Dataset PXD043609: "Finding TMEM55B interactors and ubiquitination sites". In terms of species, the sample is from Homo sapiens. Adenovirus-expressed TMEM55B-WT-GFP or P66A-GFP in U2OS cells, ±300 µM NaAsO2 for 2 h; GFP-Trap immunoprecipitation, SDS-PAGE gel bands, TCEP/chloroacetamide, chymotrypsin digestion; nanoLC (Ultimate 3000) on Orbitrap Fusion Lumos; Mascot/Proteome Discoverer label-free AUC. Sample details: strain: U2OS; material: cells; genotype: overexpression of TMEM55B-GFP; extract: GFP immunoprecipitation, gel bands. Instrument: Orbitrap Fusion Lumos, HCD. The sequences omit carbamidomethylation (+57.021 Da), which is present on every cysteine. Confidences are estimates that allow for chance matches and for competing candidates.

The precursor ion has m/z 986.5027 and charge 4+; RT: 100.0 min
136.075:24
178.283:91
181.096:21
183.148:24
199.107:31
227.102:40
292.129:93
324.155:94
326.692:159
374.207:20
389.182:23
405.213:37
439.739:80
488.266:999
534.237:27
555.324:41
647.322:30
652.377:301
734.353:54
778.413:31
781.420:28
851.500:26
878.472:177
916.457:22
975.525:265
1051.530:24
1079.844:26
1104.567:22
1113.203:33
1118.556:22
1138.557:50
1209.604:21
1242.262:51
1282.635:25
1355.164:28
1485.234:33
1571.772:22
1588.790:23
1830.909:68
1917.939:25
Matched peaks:
mz,ion
136.075,Y immonium
199.107,EP-CO internal
227.102,EP internal
292.129,b2
324.155,EPP internal
326.692,y6++
374.207,PIY internal
405.213,b3
439.739,y8++
488.266,y9++
534.237,PIYC internal
555.324,y5
647.322,PIYCL internal
652.377,y6
734.353,PIYCLS internal
778.413,b6
781.420,y7
878.472,y8
975.525,y9
1051.530,b8
1104.567,y10
1138.557,b9
1355.164,b23-NH3++
Candidates, best first:
* YQLPIYCLSPPVNLLLEHTEEESLEPPEPPPSVR | good
Matched intensity: 83%
Bond coverage: 11 of 33
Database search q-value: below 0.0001
Protein match: Ubiquitin domain-containing protein 1 (UBTD1, Q9HAC8)
Measured neutral mass: 3941.982 Da